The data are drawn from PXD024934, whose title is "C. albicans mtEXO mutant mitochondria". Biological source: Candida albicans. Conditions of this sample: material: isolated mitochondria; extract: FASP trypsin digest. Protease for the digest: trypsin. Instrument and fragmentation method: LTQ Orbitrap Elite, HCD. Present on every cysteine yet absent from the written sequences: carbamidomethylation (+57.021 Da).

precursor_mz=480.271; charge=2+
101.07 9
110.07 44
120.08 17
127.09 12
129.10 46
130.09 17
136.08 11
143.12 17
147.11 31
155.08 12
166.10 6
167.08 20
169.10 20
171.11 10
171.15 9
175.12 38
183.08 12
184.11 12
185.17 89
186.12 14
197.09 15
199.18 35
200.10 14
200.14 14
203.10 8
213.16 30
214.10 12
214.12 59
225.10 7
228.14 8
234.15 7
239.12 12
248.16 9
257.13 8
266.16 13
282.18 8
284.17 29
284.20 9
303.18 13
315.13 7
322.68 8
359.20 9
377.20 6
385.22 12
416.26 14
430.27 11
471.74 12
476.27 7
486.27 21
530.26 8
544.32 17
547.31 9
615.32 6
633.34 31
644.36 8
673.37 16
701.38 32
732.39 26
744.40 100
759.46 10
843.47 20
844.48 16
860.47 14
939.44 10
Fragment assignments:
147.11  y1 +K
284.17  y2 +H
385.22  y3 +T
486.27  y4 +T
633.34  y5 +F
860.47  y7 +NL
214.12  b2 +VN
129.10  y1-H2O
130.09  y1-NH3
266.16  y2-H2O
615.32  y5-H2O
197.09  b2-NH3
186.12  a2
110.07  Imm-H
120.08  Imm-F
Shortlist:
  VNLFTTHK, very high
Molecular formula: C44H70N12O12
Bonds covered: 7 of 7
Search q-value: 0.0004
From protein: Mitochondrial 37S ribosomal protein MRP51 (CAALFM_C204790CA, A0A1D8PH91)
Taxon: Candida albicans
Precursor neutral mass: 958.527 Da
Residues whose order the peaks leave open: none
Probable co-eluting peptide: QMGPMIQR [z=2] - y1 175.12, y2 303.18, y3 416.26, y4 547.31, y5 644.36, y6 701.38